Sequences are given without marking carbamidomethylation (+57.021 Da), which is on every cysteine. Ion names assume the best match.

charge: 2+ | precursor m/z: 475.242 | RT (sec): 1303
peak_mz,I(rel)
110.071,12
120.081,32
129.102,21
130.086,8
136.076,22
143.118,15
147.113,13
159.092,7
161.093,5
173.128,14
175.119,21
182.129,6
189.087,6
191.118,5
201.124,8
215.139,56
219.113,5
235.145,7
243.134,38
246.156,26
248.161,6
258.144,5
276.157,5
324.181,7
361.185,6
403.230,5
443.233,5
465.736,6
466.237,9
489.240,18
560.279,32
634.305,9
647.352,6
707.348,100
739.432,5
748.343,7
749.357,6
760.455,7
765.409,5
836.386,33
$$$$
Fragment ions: 175.119 y1+ +R, 246.156 y2+ +A, 361.185 y3+ +D, 489.240 y4+ +Q, 560.279 y5+ +A, 707.348 y6+ +F, 836.386 y7+ +E, 243.134 b2+ +LE, 443.233 b4-H2O+, 215.139 a2+, 466.237 parent-H2O++, 191.118 int. FA-CO, 219.113 int. FA, 120.081 imm(F)
Match: LEFAQDAR (almost certain, 99%)
Elemental formula: C41H64N12O14 | Explained intensity: 64% | Protein match: [F-actin]-monooxygenase MICAL1 (Mical1, Q8VDP3) | Position in protein: 349-356 | Organism: Mus musculus

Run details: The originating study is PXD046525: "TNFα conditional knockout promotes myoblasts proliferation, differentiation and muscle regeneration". Origin (species): Mus musculus. Sample conditions: material: primary myoblasts; genotype: floxed control (Tnf flox); time: 2 days differentiation; extract: nuclear protein fraction. Protease: trypsin. For these measurements the instrument was Orbitrap Exploris 480 and fragmentation was done by HCD.